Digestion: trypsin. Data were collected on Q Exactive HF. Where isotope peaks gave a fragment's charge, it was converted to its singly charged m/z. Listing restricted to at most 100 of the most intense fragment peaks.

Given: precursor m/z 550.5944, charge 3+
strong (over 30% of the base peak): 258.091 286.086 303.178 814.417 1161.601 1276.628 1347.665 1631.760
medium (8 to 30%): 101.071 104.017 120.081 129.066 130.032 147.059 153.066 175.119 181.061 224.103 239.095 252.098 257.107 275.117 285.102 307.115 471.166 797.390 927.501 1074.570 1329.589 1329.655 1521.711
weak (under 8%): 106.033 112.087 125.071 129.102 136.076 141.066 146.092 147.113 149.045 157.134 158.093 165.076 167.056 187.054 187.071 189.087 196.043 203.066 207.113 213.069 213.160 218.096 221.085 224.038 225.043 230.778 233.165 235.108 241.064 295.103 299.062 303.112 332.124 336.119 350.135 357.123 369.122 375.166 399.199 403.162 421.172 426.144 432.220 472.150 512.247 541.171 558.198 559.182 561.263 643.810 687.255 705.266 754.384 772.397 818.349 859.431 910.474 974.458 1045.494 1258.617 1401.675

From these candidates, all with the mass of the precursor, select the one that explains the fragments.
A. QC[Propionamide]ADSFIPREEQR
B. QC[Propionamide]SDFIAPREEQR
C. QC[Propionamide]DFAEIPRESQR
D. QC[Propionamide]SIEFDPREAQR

A
Ion matches (b and y): 12 for A, 8 for B, 6 for C and 5 for D.

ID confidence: 90%
Explained peaks:
- y1, 175.119
- y2, 303.178
- y3, 432.220
- y4, 561.263
- y6, 814.417
- y7, 927.501
- y8, 1074.570
- y9, 1161.601
- y10, 1276.628
- y11, 1347.665
- y12, 1521.711
- b2, 303.112
- y1-NH3, 158.093
- y6-NH3, 797.390
- y6-NH3^2+, 399.199
- y7-NH3, 910.474
- y10-H2O, 1258.617
- y11-H2O, 1329.655
- b2-H2O, 285.102
- b2-NH3, 286.086
- b3-NH3, 357.123
- b4-H2O, 471.166
- b4-NH3, 472.150
- b5-H2O, 558.198
- b5-NH3, 559.182
- b6-H2O, 705.266
- b7-H2O, 818.349
- b11-H2O, 1329.589
- a1, 101.071
- a2, 275.117
- int(AD), 187.071
- int(DS), 203.066
- int(SF-CO), 207.113
- int(SF), 235.108
- int(DSF-H2O), 332.124
- int(DSF), 350.135
- int(ADSF), 421.172
- int(PREE), 512.247
- Imm-R-NH3, 112.087
- Imm-F, 120.081